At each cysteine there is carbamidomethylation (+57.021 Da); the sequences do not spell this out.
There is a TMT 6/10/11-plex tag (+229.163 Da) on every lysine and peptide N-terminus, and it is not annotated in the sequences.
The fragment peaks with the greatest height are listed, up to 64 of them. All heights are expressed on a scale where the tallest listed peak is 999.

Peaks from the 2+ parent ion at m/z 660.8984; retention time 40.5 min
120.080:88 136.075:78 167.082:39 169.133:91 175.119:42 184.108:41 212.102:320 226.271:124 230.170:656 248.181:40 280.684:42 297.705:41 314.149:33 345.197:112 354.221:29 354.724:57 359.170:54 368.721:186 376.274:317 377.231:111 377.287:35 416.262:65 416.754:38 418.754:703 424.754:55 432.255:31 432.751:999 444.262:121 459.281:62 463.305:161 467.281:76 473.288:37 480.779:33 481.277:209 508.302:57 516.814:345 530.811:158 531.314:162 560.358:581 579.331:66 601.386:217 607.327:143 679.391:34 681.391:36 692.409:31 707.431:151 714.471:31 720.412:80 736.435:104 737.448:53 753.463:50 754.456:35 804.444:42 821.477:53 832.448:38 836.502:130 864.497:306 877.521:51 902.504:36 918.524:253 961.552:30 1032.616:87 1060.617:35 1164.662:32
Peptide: DVYLPAGK (prob. 90%)
Matched intensity: 21%
Cleavages seen: 5 of 7
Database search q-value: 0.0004
Protein: Myogenesis-regulating glycosidase (MYORG, Q6NSJ0)
Location: 674-681
Neutral mass: 1319.782 Da
What each peak is:
imm(Y) 136.08
intact tag 230.17
b(1) 345.20
y(1) 376.27
b(2) 444.26
a(3) 579.33
y(4) 601.39
b(3) 607.33
y(5) 714.47
b(4) 720.41

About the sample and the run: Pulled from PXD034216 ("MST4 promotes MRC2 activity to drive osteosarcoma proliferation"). The sample comes from Homo sapiens. enzyme=trypsin. The instrument was Orbitrap Fusion, and the fragmentation method was HCD.